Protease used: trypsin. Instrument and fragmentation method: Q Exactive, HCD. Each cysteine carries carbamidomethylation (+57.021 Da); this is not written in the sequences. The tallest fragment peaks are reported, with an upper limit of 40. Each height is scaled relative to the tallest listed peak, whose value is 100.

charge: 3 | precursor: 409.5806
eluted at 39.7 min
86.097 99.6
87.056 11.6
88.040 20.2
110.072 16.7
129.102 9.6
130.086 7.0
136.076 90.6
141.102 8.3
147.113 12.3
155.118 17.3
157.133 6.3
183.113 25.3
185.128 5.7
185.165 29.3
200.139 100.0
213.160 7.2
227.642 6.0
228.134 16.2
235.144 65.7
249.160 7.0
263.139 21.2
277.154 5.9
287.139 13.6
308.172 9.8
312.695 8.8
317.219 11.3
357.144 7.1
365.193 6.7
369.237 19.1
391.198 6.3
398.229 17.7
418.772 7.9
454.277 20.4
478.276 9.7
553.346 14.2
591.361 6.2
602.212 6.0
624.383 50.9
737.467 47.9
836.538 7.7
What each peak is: 147.113 = y1 +K, 317.219 = y3 +GI, 454.277 = y4 +H, 227.642 = y4²⁺, 553.346 = y5 +V, 624.383 = y6 +A, 312.695 = y6²⁺, 737.467 = y7 +I, 369.237 = y7²⁺, 836.538 = y8 +V, 418.772 = y8²⁺, 228.134 = b2 +NL, 391.198 = b3 +Y, 129.102 = y1-H2O, 130.086 = y1-NH3, 87.056 = a1, 200.139 = a2, 157.133 = internal IA-CO, 185.128 = internal IA, 185.165 = internal VI-CO, 213.160 = internal VI, 235.144 = internal YV-CO, 249.160 = internal LY-CO, 263.139 = internal YV, 277.154 = internal LY, 308.172 = internal AVH, 365.193 = internal AVHG, 86.097 = imm(L/I), 110.072 = imm(H), 136.076 = imm(Y)
Best candidate: NLYVIAVHGIK (confidence 99%)
Modified residues: none | Molecular formula: C58H95N15O14 | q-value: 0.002 | Precursor neutral mass: 1225.720 Da | Residues the ladder does not order: N1-L2, G9-I10